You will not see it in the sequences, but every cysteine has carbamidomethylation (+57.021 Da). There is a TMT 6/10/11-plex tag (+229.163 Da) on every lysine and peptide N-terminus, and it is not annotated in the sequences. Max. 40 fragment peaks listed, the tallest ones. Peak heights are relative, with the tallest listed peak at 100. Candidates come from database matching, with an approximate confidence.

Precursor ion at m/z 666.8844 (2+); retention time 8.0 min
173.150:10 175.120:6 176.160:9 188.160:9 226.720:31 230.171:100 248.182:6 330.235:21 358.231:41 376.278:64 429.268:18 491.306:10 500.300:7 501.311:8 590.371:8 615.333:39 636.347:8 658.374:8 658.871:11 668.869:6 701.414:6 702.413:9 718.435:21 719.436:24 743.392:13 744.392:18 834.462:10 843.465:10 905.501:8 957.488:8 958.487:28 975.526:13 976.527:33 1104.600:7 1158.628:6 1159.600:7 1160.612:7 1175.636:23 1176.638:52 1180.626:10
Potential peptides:
* QAADQVDK (confidence 99%)
Formula: C51[13C]8H99N13[15N]2O19
Monoisotopic mass: 1331.7451 Da
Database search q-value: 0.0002
Neutral mass: 1331.754 Da
Order not shown by the fragments: none
Fragment annotation:
173.150 10 none
175.120 6 none
176.160 9 none
188.160 9 none
226.720 31 none
230.171 100 whole tag
248.182 6 none
330.235 21 a1
358.231 41 b1
376.278 64 y1
429.268 18 b2
491.306 10 y2
500.300 7 b3
501.311 8 none
590.371 8 y3
615.333 39 b4
636.347 8 none
658.374 8 p-NH3 2+
658.871 11 p-NH3 2+ isotope
668.869 6 none
701.414 6 y4-NH3
702.413 9 none
718.435 21 y4
719.436 24 none
743.392 13 b5
744.392 18 none
834.462 10 none
843.465 10 none
905.501 8 none
957.488 8 b7
958.487 28 none
975.526 13 y7
976.527 33 none
1104.600 7 none
1158.628 6 none
1159.600 7 none
1160.612 7 none
1175.636 23 none
1176.638 52 none
1180.626 10 none

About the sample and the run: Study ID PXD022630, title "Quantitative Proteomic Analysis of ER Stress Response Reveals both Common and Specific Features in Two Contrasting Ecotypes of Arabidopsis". Derived from Arabidopsis thaliana. Experimental condition: material: whole seedlings. Proteolytic enzyme: trypsin. Instrument: Q Exactive; fragmentation: HCD.